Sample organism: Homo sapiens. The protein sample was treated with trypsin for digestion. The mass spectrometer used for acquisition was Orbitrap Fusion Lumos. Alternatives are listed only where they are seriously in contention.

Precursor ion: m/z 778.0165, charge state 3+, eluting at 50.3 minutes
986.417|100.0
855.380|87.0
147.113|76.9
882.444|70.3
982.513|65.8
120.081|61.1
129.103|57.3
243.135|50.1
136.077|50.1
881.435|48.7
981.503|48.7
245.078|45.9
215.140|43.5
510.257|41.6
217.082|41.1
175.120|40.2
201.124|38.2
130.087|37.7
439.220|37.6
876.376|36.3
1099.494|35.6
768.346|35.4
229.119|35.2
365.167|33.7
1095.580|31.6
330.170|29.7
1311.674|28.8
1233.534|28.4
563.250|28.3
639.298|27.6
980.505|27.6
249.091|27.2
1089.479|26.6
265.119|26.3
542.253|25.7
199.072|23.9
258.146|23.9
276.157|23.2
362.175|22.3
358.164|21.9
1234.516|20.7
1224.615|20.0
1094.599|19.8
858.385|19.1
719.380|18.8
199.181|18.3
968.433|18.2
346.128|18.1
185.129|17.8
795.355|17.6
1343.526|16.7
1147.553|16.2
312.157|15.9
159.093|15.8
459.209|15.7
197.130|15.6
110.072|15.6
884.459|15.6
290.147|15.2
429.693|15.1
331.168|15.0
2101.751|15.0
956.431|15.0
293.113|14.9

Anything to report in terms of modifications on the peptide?
Yes. Modification list: oxidation on M1.

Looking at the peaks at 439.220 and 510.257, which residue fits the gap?
The interval measures 71.037 and matches alanine (A), residue mass 71.037.

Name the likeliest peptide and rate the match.
M[Oxidation]TLSNPSELDELMSEEAYEK
Estimated confidence: high, 99%

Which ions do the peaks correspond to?
129.103	y1-H2O
130.087	y1-NH3
136.077	imm(Y)
147.113	y1
249.091	b2
258.146	y2-H2O
276.157	y2
312.157	SEL-H2O internal
330.170	SEL internal
346.128	SEE internal
358.164	ELD internal
362.175	b3
439.220	y3
510.257	y4
563.250	b5
639.298	y5
768.346	y6
855.380	y7
876.376	b8
986.417	y8
1099.494	y9
1233.534	b11

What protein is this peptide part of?
Glycine cleavage system H protein, mitochondrial (GCSH, P23434), residues 147 to 166.